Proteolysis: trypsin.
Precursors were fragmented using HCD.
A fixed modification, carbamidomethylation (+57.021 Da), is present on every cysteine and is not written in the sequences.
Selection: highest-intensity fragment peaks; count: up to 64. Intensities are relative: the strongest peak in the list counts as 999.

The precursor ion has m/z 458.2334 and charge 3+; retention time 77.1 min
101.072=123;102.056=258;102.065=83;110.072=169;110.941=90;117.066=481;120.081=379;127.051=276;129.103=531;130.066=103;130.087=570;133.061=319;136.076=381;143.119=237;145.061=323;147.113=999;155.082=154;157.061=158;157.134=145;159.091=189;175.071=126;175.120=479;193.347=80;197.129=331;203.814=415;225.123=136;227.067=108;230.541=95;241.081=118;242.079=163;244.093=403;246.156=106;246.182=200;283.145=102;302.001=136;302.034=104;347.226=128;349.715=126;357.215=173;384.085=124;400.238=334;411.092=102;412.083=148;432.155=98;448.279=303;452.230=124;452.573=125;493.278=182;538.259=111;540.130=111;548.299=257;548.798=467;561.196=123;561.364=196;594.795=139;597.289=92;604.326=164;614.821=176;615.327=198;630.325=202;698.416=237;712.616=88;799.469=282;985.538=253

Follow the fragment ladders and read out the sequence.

Since the precursor at m/z 458.2334 has charge 3+, its neutral mass is 1371.678 Da.

y fragments, read from the C-terminus, starting with one water and one proton (19.018):
y1 147.113: +128.095 = K
y2 246.182: +99.069 = V
y3 347.226: +101.044 = T
y4 448.279: +101.053 = T
y5 561.364: +113.085 = L/I
y6 698.416: +137.052 = H
y7 799.469: +101.053 = T
y8 985.538: +186.069 = W
Between the last y ion and the whole peptide (MH+): 387.15 = an open gap

Partial sequence: {387.15}WTHLTTVK. L is written for L/I.

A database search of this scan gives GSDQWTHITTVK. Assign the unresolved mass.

387.15: GSDQ, 387.139 by calculation
The whole peptide comes to 1371.678 Da, against 1371.678 measured.

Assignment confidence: 0.99
Peaks accounted for: 101.072 Imm-Q; 110.072 Imm-H; 117.066 a2; 127.051 b2-H2O; 129.103 y1-H2O; 130.087 y1-NH3; 145.061 b2; 147.113 y1; 159.091 Imm-W; 242.079 b3-H2O; 244.093 int. DQ; 246.182 y2; 347.226 y3; 349.715 y6++; 400.238 y7++; 448.279 y4; 452.230 precursor-H2O+++; 493.278 y8++; 548.299 y9-H2O++; 548.798 y9-NH3++; 561.364 y5; 614.821 y10++; 615.327 y10++ isotope; 698.416 y6; 799.469 y7; 985.538 y8